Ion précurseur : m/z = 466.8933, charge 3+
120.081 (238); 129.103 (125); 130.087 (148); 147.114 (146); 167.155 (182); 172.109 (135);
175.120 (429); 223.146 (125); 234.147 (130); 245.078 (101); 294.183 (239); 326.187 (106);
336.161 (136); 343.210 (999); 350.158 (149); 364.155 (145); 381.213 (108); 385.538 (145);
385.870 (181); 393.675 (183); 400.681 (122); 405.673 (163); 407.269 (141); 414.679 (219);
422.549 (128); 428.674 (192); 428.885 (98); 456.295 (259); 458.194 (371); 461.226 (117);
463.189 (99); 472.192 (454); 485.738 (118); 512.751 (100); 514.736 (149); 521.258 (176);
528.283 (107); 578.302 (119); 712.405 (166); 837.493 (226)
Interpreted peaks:
175.120 y1 +R
343.210 y3 +PA
172.109 y3^2
456.295 y4 +L
485.738 y8^2
521.258 y9^2 +A
385.538 y10^3 +L
245.078 b2 +DE
326.187 y3-NH3
120.081 imm(F)
385.870 y10^3 M+1
Candidates:
  DELASIFELPAR with a calcium ion in place of two protons (+37.947 Da) (unlocalised) | 0.90
Protein: Alpha-ketoglutarate dehydrogenase subunit 4, mitochondrial (YMR31, P19955)
Species: Saccharomyces cerevisiae
Neutral mass: 1397.658 Da

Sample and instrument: The analysed material came from Saccharomyces cerevisiae. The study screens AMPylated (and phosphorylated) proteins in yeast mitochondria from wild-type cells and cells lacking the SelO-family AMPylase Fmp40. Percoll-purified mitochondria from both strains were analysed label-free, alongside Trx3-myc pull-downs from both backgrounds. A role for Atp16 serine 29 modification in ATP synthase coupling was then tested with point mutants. Recorded for this sample: material: mitochondria; genotype: fmp40 deletion; method: Orbitrap Exploris 480, DDA positive mode. Digestion protease: trypsin. The data were collected using HCD fragmentation.